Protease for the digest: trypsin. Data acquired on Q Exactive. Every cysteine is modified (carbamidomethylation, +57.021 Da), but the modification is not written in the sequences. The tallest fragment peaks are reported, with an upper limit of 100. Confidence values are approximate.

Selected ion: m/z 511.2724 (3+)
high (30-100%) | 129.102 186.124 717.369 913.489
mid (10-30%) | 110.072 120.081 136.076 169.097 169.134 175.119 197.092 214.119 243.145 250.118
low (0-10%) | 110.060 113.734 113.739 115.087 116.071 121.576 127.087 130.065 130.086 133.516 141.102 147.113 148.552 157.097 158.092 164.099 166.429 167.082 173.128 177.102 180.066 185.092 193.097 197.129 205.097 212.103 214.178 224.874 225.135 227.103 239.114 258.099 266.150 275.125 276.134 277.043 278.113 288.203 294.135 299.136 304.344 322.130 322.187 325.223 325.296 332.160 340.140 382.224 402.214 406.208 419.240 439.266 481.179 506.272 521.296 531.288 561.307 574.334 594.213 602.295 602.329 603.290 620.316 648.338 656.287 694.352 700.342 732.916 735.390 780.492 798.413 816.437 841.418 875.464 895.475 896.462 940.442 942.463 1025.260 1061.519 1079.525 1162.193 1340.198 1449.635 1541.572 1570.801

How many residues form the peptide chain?
14 residues in total.

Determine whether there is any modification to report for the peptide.
No modifications to list.

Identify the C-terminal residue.
It is arginine (R).

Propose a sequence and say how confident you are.
VNYGGKPVPNSPFR 99%

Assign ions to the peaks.
y1 = 175.119, y2 = 322.187, y3 = 419.240, y4 = 506.272, y5 = 620.316, y6 = 717.369, y7 = 816.437, y8 = 913.489, y9++ = 521.296, b2 = 214.119, y1-NH3 = 158.092, y3-NH3 = 402.214, y5-NH3 = 603.290, y6-NH3 = 700.342, y8-NH3 = 896.462, b2-NH3 = 197.092, b6-NH3 = 602.295, b8-NH3 = 798.413, b9-NH3 = 895.475, a2 = 186.124, internal SP-CO = 157.097, internal SP-H2O = 167.082, internal PV-CO = 169.134, internal SP = 185.092, internal PV = 197.129, internal PN = 212.103, internal GGK = 243.145, internal NY-CO = 250.118, internal NY = 278.113, internal PNS = 299.136, internal KPV = 325.223, internal SPF = 332.160, internal YGGK = 406.208, imm(F) = 120.081, imm(Y) = 136.076

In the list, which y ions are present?
y1, y2, y3, y4, y5, y6, y7, y8 and y9.

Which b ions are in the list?
b2.